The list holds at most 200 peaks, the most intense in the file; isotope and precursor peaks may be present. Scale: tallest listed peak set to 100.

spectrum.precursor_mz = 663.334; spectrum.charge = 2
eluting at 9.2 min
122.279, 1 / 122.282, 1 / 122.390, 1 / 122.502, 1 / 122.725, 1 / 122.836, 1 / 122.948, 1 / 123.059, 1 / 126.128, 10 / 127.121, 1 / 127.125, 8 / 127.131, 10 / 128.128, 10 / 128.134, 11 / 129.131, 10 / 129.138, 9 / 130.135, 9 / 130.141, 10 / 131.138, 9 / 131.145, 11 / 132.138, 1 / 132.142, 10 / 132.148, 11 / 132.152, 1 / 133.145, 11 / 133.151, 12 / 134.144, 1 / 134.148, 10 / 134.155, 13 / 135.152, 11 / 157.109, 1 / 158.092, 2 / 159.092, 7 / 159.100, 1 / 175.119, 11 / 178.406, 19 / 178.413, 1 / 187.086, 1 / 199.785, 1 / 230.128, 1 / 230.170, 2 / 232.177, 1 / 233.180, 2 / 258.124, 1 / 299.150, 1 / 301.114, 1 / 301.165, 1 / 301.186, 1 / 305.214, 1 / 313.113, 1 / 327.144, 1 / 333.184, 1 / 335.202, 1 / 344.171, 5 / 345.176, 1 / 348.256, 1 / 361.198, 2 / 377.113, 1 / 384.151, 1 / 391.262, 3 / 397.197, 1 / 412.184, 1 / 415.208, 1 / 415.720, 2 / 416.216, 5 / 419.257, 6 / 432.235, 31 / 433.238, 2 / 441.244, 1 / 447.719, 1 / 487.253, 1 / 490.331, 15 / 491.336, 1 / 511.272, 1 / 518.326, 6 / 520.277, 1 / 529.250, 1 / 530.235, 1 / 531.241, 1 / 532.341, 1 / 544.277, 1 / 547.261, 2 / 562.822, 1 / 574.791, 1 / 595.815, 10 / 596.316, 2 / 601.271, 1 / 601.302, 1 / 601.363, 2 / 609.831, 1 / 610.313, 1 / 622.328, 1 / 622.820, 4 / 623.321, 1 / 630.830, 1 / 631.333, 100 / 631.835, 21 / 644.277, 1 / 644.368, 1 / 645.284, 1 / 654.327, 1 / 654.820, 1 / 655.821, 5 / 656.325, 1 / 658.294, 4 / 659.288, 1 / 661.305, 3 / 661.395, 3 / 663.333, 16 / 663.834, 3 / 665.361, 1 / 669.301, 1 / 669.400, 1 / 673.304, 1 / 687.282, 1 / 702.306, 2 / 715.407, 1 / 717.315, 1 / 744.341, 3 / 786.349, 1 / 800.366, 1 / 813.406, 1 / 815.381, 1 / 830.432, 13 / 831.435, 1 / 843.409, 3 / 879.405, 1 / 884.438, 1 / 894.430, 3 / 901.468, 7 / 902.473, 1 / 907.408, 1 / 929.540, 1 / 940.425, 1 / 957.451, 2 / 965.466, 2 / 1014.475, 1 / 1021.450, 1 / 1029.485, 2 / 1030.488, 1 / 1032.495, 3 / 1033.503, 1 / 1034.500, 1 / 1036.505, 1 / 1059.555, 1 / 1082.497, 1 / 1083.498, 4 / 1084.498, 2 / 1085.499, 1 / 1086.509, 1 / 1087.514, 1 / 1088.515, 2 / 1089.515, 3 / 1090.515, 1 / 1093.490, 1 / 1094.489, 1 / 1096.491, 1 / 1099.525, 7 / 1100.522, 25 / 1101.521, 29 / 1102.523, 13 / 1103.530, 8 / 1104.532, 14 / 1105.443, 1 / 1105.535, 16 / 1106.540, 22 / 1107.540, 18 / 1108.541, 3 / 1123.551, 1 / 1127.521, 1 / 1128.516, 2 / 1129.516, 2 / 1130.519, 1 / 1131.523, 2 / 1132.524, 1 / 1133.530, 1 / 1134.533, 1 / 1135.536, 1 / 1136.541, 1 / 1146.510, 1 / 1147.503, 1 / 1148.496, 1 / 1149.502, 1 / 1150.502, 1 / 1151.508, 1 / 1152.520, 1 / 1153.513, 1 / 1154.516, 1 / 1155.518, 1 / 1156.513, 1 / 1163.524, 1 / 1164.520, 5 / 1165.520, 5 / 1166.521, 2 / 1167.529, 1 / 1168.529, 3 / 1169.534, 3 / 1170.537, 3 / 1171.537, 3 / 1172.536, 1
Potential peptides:
  (+304.21)-NVM(+15.99)NDAWR, 0.99
PTMs: a TMTpro tag on the N-terminus and oxidation on M3
Formula: C50[13C]7H89N15[15N]2O17S
Bond coverage: 7 of 7
Taxon: Homo sapiens
Precursor neutral mass: 1324.653 Da
Residues the ladder does not order: none
Peak labels: 126.128 tag reporter, 127.121 tag reporter, 127.125 tag reporter, 127.131 tag reporter, 128.128 tag reporter, 128.134 tag reporter, 129.131 tag reporter, 129.138 tag reporter, 130.135 tag reporter, 130.141 tag reporter, 131.138 tag reporter, 131.145 tag reporter, 132.138 tag reporter, 132.142 tag reporter, 132.148 tag reporter, 132.152 tag reporter, 133.145 tag reporter, 133.151 tag reporter, 134.144 tag reporter, 134.148 tag reporter, 134.155 tag reporter, 135.152 tag reporter, 157.109 y1-H2O, 158.092 y1-NH3, 159.092 Imm-W, 175.119 y1, 301.114 int NDA, 305.214 cleaved tag, 344.171 y2-NH3, 345.176 y2-NH3 M+1, 361.198 y2, 377.113 int M(+15.99)ND, 391.262 a1, 415.208 y3-NH3, 419.257 b1, 432.235 y3, 433.238 y3 M+1, 490.331 a2, 491.336 a2 M+1, 518.326 b2, 529.250 y4-H2O, 530.235 y4-NH3, 531.241 y4-NH3 M+1, 547.261 y4, 601.363 b3-CH4SO, 631.333 prec-CH4SO²⁺, 631.835 prec-CH4SO²⁺ M+1, 644.277 y5-NH3, 654.327 prec-H2O²⁺, 654.820 prec-NH3²⁺, 661.305 y5, 663.333 prec²⁺, 663.834 prec²⁺ M+1, 665.361 b3, 715.407 b4-CH4SO, 744.341 y6-CH4SO, 830.432 b5-CH4SO, 831.435 b5-CH4SO M+1, 843.409 y7-CH4SO, 894.430 b5, 901.468 b6-CH4SO, 902.473 b6-CH4SO M+1, 907.408 y7, 965.466 b6, 1133.530 b7-H2O, 1134.533 b7-H2O M+1, 1135.536 b7-H2O M+2, 1136.541 b7-H2O M+3

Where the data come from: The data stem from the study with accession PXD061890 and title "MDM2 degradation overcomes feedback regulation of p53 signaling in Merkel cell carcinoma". Organism(s): Homo sapiens. Proteins were subjected to digestion with trypsin. Spectra from Orbitrap Fusion Lumos, fragmentation method HCD.